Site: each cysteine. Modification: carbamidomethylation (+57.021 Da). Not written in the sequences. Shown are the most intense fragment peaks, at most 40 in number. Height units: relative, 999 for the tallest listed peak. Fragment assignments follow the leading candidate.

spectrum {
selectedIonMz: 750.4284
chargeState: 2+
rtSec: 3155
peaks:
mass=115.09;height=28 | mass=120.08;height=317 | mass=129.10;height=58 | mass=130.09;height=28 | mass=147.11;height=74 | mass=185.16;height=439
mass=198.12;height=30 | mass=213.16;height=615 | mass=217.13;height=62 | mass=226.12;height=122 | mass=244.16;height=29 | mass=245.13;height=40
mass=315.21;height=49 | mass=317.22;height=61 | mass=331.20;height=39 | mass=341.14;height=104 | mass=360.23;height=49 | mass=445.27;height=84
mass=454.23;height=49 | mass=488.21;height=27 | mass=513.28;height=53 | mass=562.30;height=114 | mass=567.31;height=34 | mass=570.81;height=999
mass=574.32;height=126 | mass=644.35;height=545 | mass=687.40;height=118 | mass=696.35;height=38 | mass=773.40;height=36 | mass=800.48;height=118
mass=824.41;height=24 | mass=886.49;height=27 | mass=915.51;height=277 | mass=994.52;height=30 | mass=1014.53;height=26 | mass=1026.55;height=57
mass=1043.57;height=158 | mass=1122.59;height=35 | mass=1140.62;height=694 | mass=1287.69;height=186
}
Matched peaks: {"147.11": "y1+", "317.22": "y3+", "445.27": "y4+", "574.32": "y5+", "687.40": "y6+", "800.48": "y7+", "915.51": "y8+", "1043.57": "y9+", "1140.62": "y10+", "570.81": "y10++", "1287.69": "y11+", "644.35": "y11++", "213.16": "b2+", "360.23": "b3+", "129.10": "y1-H2O+", "130.09": "y1-NH3+", "1026.55": "y9-NH3+", "513.28": "y9-H2O++", "562.30": "y10-NH3++", "185.16": "a2+", "198.12": "int PQ-CO", "217.13": "int FP-CO", "226.12": "int PQ", "245.13": "int FP", "341.14": "int PQD", "454.23": "int PQDL", "488.21": "int FPQD", "567.31": "int PQDLL", "696.35": "int PQDLLE", "120.08": "immonium F"}
Peptide: LVFPQDLLEQGLK
Confidence: 99%
Modifications: none | Mass error: +1.8 ppm | Intensity explained: 95% | Precursor neutral mass: 1498.842 Da | Order not shown by the fragments: L1-V2, G11-L12

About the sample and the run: The biological material was derived from Nezara viridula. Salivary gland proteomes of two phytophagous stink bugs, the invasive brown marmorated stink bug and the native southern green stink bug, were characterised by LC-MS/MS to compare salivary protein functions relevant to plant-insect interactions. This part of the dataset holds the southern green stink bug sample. The sample: material: salivary glands; sex and stage: mature female; extract: soluble protein extract, trypsin digest. enzyme=trypsin. Recorded on Q Exactive Plus.